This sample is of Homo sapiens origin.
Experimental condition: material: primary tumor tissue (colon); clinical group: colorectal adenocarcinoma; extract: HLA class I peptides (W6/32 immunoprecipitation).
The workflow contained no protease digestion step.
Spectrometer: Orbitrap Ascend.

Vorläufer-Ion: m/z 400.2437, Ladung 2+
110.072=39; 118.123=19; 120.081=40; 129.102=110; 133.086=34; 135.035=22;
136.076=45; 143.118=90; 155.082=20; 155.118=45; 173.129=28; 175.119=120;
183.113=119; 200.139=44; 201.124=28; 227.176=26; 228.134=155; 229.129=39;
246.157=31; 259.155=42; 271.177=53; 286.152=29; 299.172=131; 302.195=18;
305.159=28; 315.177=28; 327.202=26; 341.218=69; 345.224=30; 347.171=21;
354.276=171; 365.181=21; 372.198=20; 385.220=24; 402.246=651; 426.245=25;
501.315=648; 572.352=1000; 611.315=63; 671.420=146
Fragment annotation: 175.119 (y1), 200.139 (a3), 228.134 (b3), 229.129 (y2-NH3), 246.157 (y2), 271.177 (a4), 299.172 (b4), 327.202 (internal VAVG), 341.218 (internal AVAV), 345.224 (y3), 385.220 (y4-NH3), 402.246 (y4), 501.315 (y5), 572.352 (y6), 671.420 (y7)
First choice: GAVAVGVAR, probability 99%
Monoisotopic mass: 798.4712 Da
Error: +2.1 ppm
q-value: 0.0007
From protein: Polymeric immunoglobulin receptor (PIGR, P01833)
Protein's organism: Homo sapiens
Observed mass: 798.473 Da
Order taken from the database: G1-A2